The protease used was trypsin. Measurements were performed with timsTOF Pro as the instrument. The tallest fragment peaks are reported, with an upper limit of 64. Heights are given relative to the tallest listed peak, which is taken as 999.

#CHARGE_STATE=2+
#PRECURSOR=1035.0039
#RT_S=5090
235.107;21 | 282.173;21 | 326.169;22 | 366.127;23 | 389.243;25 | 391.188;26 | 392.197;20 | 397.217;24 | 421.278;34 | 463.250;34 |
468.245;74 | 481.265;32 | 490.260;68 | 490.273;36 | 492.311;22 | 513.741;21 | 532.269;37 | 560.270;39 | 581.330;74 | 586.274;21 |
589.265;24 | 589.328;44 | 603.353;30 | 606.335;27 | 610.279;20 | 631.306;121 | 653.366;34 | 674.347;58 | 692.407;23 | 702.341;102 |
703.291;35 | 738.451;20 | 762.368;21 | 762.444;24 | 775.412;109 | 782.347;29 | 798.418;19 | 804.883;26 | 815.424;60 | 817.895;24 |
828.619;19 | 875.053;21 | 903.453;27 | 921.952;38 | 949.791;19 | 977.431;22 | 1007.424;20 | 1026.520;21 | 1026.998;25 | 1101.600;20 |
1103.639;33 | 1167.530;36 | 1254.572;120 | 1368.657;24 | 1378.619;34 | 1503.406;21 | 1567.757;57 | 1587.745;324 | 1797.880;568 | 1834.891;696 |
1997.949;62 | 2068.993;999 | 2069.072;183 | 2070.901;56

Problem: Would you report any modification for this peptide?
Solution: No modifications to list.

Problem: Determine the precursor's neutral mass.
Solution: Mass (neutral) 2067.993 Da, computed as (m/z − 1.00728) × 2.

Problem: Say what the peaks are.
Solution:
mz,ion
391.188,y3 +TDR
490.260,y4 +V
589.328,y5 +V
775.412,y6 +W
1167.530,y9 +DNY
1254.572,y10 +S
1834.891,y16
1997.949,y17 +Y
235.107,b2 +AY
560.270,b5 +PDI
631.306,b6 +A
702.341,b7 +A
815.424,b8 +L
674.347,a7
2068.993,precursor
326.169,internal PDI
468.245,internal PDIAA
581.330,internal PDIAAL

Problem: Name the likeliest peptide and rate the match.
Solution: AYPDIAALSDNYWVVTDR 0.99

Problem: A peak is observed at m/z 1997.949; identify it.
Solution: The signal at m/z 1997.949 corresponds to y17, namely the last 17 residues (YPDIAALSDNYWVVTDR), charge 1+.

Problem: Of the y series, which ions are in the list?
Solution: y3, y4, y5, y6, y9, y10, y16 and y17.